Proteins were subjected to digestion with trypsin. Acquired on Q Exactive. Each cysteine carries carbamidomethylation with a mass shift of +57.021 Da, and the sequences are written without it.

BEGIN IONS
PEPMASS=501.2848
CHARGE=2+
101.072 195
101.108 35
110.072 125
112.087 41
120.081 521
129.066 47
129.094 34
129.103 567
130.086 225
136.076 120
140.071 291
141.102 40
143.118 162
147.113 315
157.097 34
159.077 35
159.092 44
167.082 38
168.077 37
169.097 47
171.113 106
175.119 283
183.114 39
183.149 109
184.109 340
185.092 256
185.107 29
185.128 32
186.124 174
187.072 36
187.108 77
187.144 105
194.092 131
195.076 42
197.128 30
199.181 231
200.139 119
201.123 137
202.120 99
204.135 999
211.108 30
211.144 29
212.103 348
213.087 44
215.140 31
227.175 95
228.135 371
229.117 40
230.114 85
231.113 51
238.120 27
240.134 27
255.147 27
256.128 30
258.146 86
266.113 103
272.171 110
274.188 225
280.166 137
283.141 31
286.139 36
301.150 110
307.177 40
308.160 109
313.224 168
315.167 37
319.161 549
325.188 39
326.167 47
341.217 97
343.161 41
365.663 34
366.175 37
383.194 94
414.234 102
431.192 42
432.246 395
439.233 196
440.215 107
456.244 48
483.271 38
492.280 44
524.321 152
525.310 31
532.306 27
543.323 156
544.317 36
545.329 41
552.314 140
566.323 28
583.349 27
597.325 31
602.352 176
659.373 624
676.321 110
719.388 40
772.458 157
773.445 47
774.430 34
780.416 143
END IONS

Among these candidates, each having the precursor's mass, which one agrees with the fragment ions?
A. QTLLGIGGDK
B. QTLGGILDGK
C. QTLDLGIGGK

Answer: B, QTLGGILDGK. Matching the b and y ions to the spectrum gives 5 for A, 9 for B and 5 for C.

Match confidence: 0.99
Identified fragments: 101.07 = a1; 101.11 = immonium K; 129.10 = y1-H2O; 130.09 = y1-NH3; 143.12 = LG-CO internal; 147.11 = y1; 171.11 = LG internal; 186.12 = y2-H2O; 187.11 = y2-NH3; 187.14 = TL-CO internal; 197.13 = TL-H2O internal; 199.18 = IL-CO internal; 201.12 = LD-CO internal; 202.12 = a2; 204.14 = y2; 212.10 = b2-H2O; 213.09 = b2-NH3; 215.14 = TL internal; 227.18 = IL internal; 228.14 = LGG internal; 229.12 = LD internal; 230.11 = b2; 286.14 = LDG internal; 301.15 = y3-H2O; 319.16 = y3; 325.19 = b3-H2O; 341.22 = LGGI internal; 383.19 = b4-NH3; 414.23 = y4-H2O; 432.25 = y4; 439.23 = b5-H2O; 440.22 = b5-NH3; 492.28 = prec-H2O++; 545.33 = y5; 552.31 = b6-H2O; 602.35 = y6; 659.37 = y7; 772.46 = y8